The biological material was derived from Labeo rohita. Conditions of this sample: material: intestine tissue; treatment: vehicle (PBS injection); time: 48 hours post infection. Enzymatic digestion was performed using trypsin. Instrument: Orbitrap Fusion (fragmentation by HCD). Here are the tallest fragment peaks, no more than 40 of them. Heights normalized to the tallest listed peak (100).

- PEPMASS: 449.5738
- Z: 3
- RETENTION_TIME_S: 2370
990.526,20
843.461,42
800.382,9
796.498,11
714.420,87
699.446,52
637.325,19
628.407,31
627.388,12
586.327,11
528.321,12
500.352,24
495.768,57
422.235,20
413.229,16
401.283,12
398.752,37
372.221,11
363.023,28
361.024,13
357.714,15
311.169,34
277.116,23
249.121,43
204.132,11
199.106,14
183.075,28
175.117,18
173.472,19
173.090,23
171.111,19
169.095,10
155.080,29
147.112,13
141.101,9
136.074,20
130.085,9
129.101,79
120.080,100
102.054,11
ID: EAGVFESVRPAGK
Confidence in the match: 99%
Lower-ranked matches: none in contention
Modified residues: none
Formula: C59H95N17O19
Calculated mass: 1345.6990 Da
Mass error: +0.4 ppm
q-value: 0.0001
Observed mass: 1345.700 Da
Explained peaks: 147.112 = y1, 204.132 = y2, 372.221 = y4, 528.321 = y5, 627.388 = y6, 714.420 = y7, 357.714 = y7²⁺, 843.461 = y8, 422.235 = y8²⁺, 990.526 = y9, 495.768 = y9²⁺, 129.101 = y1-H2O, 130.085 = y1-NH3, 413.229 = y8-H2O²⁺, 183.075 = b2-H2O, 102.054 = a1, 173.090 = a2, 141.101 = internal PA-CO, 169.095 = internal PA, 249.121 = internal FE-CO, 277.116 = internal FE, 120.080 = immonium F